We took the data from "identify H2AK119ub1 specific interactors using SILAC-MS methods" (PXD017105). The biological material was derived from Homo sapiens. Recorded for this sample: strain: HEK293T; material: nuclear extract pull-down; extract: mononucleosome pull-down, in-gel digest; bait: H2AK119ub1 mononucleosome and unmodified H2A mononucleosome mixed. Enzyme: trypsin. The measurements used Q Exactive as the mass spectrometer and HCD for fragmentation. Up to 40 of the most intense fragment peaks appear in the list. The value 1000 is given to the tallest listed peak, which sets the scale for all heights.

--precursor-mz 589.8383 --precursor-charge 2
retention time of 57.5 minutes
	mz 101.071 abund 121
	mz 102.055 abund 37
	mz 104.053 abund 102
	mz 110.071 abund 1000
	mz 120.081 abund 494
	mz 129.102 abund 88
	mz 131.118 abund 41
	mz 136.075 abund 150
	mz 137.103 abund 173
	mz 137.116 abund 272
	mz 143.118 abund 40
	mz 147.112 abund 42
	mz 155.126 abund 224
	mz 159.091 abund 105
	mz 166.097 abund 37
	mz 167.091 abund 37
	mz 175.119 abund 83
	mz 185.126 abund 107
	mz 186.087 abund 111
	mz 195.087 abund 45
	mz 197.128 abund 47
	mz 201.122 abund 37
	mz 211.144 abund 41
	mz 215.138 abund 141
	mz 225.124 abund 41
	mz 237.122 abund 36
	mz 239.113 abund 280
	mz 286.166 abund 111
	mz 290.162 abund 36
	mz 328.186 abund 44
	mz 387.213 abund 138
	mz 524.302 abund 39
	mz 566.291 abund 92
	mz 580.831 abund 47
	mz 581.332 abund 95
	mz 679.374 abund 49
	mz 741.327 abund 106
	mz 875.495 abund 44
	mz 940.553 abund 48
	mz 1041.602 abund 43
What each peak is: 155.13 = y1 +K[Label:13C(6)15N(2)], 286.17 = y2 +M, 387.21 = y3 +T, 940.55 = y8, 1041.60 = y9 +T, 239.11 = b2 +HT, 566.29 = b5 +IVD, 679.37 = b6 +I, 137.12 = y1-H2O, 875.50 = b8-H2O, 580.83 = precursor-H2O++, 197.13 = int. TI-H2O, 215.14 = int. TI, 328.19 = int. IVD, 104.05 = M immonium, 110.07 = H immonium
Sequence: HTIVDILTMK[Label:13C(6)15N(2)], probability 0.99
Modifications: a heavy SILAC label on K10; Precursor error: +0.0 ppm; Intensity explained: 56%; Backbone bonds with an ion: 7 of 9; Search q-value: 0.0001; Protein match: Cytoskeleton-associated protein 2 (CKAP2, Q8WWK9); Taxon: Homo sapiens; Neutral mass: 1177.662 Da; Residues whose order the peaks leave open: I3-D5